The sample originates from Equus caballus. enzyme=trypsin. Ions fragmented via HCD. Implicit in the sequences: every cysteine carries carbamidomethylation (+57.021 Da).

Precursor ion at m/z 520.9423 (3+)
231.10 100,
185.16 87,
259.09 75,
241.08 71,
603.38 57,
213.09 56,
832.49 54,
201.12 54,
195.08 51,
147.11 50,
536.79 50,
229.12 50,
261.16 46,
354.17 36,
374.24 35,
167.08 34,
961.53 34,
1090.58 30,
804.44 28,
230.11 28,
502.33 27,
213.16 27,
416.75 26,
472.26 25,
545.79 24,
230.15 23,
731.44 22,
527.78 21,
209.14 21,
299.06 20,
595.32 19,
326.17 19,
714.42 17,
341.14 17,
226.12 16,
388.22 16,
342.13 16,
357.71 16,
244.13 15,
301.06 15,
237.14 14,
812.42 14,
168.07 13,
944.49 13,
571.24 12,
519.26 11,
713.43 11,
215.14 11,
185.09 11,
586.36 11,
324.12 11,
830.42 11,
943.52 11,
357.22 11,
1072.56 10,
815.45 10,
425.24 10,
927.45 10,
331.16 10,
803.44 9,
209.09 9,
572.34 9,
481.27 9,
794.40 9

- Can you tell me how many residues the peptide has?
  Peptide length = 13 residues.

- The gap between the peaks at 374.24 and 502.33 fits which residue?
  The step is 128.09; lysine (K) has residue mass 128.09 and matches it.

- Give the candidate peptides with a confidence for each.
  EELVEETQTKLNK 0.99

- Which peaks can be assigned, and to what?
  - 147.11: y1
- 185.16: LV-CO internal
- 201.12: VE-CO internal
- 213.16: LV internal
- 229.12: VE internal
- 230.11: TQ internal
- 230.15: TK internal
- 231.10: a2
- 241.08: b2-H2O
- 244.13: y2-NH3
- 259.09: b2
- 261.16: y2
- 331.16: TQT internal
- 354.17: b3-H2O
- 357.22: y3-NH3
- 357.71: y6-NH3++
- 374.24: y3
- 416.75: y7++
- 472.26: y8-H2O++
- 481.27: y8++
- 502.33: y4
- 536.79: y9-H2O++
- 545.79: y9++
- 595.32: y10++
- 603.38: y5
- 713.43: y6-H2O
- 714.42: y6-NH3
- 731.44: y6
- 832.49: y7
- 943.52: y8-H2O
- 961.53: y8
- 1072.56: y9-H2O
- 1090.58: y9

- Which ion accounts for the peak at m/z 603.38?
  The peak at m/z 603.38 is the ion y5, which here means the last 5 residues (TKLNK), charge 1+.

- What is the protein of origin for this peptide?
  Pseudouridine 5'-phosphatase (PUDP, F6Q1R8), residues 75 to 87.